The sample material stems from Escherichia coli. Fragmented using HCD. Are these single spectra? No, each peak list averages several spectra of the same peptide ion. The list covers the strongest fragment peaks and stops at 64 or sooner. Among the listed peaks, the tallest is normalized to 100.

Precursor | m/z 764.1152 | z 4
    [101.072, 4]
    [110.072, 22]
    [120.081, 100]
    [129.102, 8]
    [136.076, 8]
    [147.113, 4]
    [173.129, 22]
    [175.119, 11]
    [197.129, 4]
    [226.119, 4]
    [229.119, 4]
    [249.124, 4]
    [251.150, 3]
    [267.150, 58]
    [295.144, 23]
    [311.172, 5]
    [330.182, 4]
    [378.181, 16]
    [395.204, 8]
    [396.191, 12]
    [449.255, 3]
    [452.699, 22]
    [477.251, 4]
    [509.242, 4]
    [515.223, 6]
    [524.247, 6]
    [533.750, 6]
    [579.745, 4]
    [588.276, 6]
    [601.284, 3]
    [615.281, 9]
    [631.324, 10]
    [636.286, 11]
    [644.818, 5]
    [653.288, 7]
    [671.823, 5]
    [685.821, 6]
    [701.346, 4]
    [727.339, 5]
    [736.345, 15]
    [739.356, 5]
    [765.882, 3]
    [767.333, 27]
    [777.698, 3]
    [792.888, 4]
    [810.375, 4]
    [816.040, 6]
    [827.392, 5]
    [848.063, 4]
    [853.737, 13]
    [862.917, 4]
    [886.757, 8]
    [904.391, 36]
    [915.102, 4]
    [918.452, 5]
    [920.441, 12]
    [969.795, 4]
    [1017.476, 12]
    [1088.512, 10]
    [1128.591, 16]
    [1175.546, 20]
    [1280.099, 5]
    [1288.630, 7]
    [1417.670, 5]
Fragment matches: y1 +R (175.12); y3 +GY (395.20); y4 +E (524.25); y5 +E (653.29); y6 +N (767.33); y7 +H (904.39); y7++ (452.70); y8 +I (1017.48); y8++ (509.24); y9 +A (1088.51); y10 +S (1175.55); y10++ (588.28); y11 +I (1288.63); y11++ (644.82); y12 +E (1417.67); y13++ +L (765.88); y18+++ (739.36); y19+++ +D (777.70); y20+++ +D (816.04); y21++ +L (1280.10); y21+++ (853.74); y22+++ +V (886.76); y23+++ +T (920.44); y24++++ +F (727.34); b2 +FF (295.14); b3 +T (396.19); b3-H2O (378.18); b4-H2O (477.25); b10-NH3++ (615.28); b13-NH3++ (810.38); a2 (267.15); int(LD) (229.12); int(FT) (249.12); int(IH) (251.15); imm(H) (110.07); imm(F) (120.08); imm(Y) (136.08)
Match: FFTVLDDDRHNYLEISAIHNEEGYR
Posterior probability: 0.99
Chemical formula: C136H197N37O44 | Calculated monoisotopic mass: 3052.4315 Da | Share of listed intensity explained: 75% | Organism: Escherichia coli | Stretches of unproven order: D8-Y12, G23-Y24